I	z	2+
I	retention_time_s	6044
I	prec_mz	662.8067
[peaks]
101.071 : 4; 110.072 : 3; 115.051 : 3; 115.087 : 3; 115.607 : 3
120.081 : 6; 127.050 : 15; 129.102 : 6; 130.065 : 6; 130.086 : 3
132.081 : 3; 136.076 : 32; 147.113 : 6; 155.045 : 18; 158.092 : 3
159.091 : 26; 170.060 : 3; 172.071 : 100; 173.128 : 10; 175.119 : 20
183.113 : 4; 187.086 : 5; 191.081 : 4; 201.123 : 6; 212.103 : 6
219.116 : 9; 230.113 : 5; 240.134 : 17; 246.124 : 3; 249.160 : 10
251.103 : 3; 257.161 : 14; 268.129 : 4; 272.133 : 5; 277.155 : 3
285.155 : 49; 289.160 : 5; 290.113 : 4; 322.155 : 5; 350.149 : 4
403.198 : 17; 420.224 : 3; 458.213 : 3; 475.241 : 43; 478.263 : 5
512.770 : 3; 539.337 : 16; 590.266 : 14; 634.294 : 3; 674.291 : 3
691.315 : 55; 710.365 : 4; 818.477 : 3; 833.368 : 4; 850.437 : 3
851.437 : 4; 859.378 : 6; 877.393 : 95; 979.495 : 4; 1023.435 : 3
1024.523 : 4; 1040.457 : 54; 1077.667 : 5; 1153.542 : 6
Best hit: GNLYWTDWNR
Match confidence: 99%
Chemical formula: C61H81N17O17 | Calculated mass: 1323.5996 Da | Matched intensity: 73% | Neutral mass: 1323.599 Da
Identified fragments: 175.119 y1, 289.160 y2, 475.241 y3, 590.266 y4, 691.315 y5, 877.393 y6, 1040.457 y7, 1153.542 y8, 172.071 b2, 285.155 b3, 634.294 b5, 158.092 y1-17, 272.133 y2-17, 458.213 y3-17, 674.291 y5-17, 859.378 y6-18, 1023.435 y7-17, 155.045 b2-17, 268.129 b3-17, 257.161 a3, 249.160 internal LY-28, 277.155 internal LY, 322.155 internal YW-28, 350.149 internal YW, 136.076 imm(Y), 159.091 imm(W)

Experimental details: The analysed material came from Homo sapiens. The protease used was trypsin. Acquisition details: instrument Q Exactive Plus, fragmentation HCD.